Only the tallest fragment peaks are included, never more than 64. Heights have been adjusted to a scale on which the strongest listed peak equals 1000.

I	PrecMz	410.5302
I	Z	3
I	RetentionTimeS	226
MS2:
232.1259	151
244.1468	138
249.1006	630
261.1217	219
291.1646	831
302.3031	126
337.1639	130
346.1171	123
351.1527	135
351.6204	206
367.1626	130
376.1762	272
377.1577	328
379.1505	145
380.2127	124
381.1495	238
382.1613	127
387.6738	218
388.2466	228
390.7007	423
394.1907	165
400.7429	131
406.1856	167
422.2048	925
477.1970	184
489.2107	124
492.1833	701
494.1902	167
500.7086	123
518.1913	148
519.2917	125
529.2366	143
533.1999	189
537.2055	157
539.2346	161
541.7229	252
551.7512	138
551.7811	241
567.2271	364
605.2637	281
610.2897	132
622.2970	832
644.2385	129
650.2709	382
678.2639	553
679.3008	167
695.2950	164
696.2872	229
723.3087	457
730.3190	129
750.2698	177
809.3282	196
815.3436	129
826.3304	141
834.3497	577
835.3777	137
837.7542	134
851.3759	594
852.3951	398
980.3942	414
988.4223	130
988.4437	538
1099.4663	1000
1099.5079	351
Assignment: IQHQDWMSGK (very strong)
PTMs: none | Molecular formula: C53H80N16O16S | Monoisotopic mass: 1228.5659 Da | Bonds covered: 6 of 9 | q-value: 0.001 | Neutral mass: 1228.569 Da | Specificity: one end was not made by the enzyme | Stretches of unproven order: I1-Q2, S8-K10
Matched peaks:
* 291.1646 = y3
* 381.1495 = internal-HQD
* 422.2048 = y4
* 567.2271 = internal-HQDW
* 605.2637 = b5-17
* 622.2970 = b5
* 723.3087 = y6
* 834.3497 = y7-17
* 851.3759 = y7
* 988.4223 = y8
* 1099.4663 = y9-17

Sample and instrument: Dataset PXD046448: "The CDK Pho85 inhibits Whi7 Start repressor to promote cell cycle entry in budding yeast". The sample was taken from Saccharomyces cerevisiae. The sample: genotype: wild type. Digested with trypsin.